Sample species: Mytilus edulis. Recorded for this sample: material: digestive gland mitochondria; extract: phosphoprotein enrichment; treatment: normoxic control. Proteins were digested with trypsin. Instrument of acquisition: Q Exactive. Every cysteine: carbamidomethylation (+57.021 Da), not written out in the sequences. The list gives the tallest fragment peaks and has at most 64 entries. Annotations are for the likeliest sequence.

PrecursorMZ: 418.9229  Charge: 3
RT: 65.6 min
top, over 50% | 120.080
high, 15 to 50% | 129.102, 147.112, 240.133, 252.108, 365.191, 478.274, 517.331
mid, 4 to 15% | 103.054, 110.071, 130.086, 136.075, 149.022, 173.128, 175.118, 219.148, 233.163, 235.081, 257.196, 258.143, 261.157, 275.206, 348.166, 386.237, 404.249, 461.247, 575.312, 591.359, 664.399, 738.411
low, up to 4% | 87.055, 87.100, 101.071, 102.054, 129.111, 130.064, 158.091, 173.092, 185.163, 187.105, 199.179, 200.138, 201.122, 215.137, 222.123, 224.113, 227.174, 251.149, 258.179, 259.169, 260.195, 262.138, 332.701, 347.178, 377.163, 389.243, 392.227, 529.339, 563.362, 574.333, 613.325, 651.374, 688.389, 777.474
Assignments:
87.055,a1
102.054,immonium E
110.071,immonium H
120.080,immonium F
129.102,y1-H2O
130.086,y1-NH3
147.112,y1
199.179,internal IL-CO
224.113,a2
227.174,internal IL
233.163,internal LF-CO
235.081,b2-NH3
240.133,internal EK-H2O
251.149,internal HI
252.108,b2
257.196,y2-H2O
258.143,internal EK
258.179,y2-NH3
259.169,y4²⁺
261.157,internal LF
275.206,y2
332.701,y5²⁺
347.178,b3-H2O
348.166,b3-NH3
365.191,b3
386.237,y3-H2O
389.243,y6²⁺
404.249,y3
461.247,b4-NH3
478.274,b4
517.331,y4
563.362,a5
574.333,b5-NH3
591.359,b5
664.399,y5
777.474,y6
Candidate peptides:
  NHILLFLEKK (confidence 99%)
Modifications: none
Chemical formula: C60H99N15O14
Monoisotopic mass: 1253.7496 Da
Explained intensity: 82%
Protein match: Protein disulfide-isomerase (MEDL_49254, A0A8S3TYR7)
Position in protein: 251-260
Precursor neutral mass: 1253.747 Da
Stretches of unproven order: N1-H2